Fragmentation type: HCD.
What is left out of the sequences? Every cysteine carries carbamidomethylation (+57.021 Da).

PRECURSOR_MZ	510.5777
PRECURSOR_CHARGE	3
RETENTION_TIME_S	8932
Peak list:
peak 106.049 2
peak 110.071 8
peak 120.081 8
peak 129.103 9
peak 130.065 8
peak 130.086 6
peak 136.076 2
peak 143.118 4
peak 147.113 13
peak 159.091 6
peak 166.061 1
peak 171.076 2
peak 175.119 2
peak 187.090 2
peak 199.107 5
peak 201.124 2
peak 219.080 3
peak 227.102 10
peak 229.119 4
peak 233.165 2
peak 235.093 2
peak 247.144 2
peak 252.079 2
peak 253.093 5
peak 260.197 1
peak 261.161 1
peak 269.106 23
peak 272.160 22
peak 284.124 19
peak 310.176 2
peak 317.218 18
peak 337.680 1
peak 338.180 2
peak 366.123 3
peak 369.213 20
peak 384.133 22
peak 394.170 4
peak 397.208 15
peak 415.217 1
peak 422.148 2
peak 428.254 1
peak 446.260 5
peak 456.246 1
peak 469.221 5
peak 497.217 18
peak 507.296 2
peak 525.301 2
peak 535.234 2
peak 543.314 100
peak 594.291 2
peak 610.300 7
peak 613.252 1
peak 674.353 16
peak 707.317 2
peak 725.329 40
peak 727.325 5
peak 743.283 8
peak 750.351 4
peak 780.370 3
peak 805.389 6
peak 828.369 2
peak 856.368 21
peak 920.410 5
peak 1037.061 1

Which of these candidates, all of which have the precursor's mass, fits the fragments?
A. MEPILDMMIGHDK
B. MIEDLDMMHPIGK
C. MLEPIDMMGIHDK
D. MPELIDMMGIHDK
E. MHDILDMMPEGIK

MHDILDMMPEGIK, labeled E. b and y ions matched in the spectrum: 1 for A, 2 for B, 1 for C, 1 for D and 15 for E.

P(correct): 99%
Matched peaks:
| m/z | ion |
|---|---|
| 110.071 | H immonium |
| 129.103 | y1-18 |
| 130.086 | y1-17 |
| 147.113 | y1 |
| 199.107 | internal PE-28 |
| 201.124 | internal DI-28 |
| 227.102 | internal PE |
| 229.119 | internal DI |
| 253.093 | internal HD |
| 260.197 | y2 |
| 269.106 | b2 |
| 272.160 | y5(2+) |
| 284.124 | internal PEG |
| 317.218 | y3 |
| 337.680 | y6(2+) |
| 366.123 | b3-18 |
| 384.133 | b3 |
| 397.208 | internal PEGI |
| 428.254 | y4-18 |
| 446.260 | y4 |
| 469.221 | a4 |
| 497.217 | b4 |
| 525.301 | y5-18 |
| 543.314 | y5 |
| 610.300 | b5 |
| 674.353 | y6 |
| 707.317 | b6-18 |
| 725.329 | b6 |
| 805.389 | y7 |
| 828.369 | a7 |
| 856.368 | b7 |